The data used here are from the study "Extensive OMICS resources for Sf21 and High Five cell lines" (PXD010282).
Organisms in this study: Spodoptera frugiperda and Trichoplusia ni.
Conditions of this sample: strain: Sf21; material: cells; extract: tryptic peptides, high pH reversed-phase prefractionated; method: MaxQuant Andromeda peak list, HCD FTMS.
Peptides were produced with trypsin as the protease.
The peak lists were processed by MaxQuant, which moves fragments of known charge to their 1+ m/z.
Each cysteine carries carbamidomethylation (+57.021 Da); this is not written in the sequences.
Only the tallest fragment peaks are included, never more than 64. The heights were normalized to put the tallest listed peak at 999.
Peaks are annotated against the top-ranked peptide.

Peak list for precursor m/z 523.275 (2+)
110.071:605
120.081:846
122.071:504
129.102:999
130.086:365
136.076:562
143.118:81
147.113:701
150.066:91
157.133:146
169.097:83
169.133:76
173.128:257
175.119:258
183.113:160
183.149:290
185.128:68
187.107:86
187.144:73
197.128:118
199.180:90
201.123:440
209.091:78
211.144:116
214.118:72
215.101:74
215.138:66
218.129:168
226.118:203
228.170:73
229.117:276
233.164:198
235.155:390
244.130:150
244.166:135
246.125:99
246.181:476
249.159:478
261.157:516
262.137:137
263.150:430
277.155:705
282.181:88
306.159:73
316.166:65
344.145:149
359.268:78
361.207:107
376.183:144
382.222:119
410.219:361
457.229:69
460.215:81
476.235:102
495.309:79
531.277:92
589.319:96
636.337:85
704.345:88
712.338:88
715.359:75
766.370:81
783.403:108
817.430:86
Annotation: {"y1 +K": 147.113, "y2 +D": 262.137, "y3 +V": 361.207, "y4 +D": 476.235, "y5 +I": 589.319, "y6 +D": 704.345, "y7 +L": 817.430, "b2 +LD": 229.117, "b4 +LD": 457.229, "y1-H2O": 129.102, "y1-NH3": 130.086, "y2-H2O": 244.130, "a2": 201.123}
First choice: LDLDIDVDK [99%]
Formula: C45H76N10O18 | Intensity explained: 26% | Backbone bonds with an ion: 7 of 8 | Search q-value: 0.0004 | From protein: SRR1-like protein isoform X1 (LOC118276298, A0A9R0DEP8) | Protein positions: 37-45 | Protein's organism: Spodoptera frugiperda | Precursor neutral mass: 1044.535 Da | Stretches of unproven order: L1-D2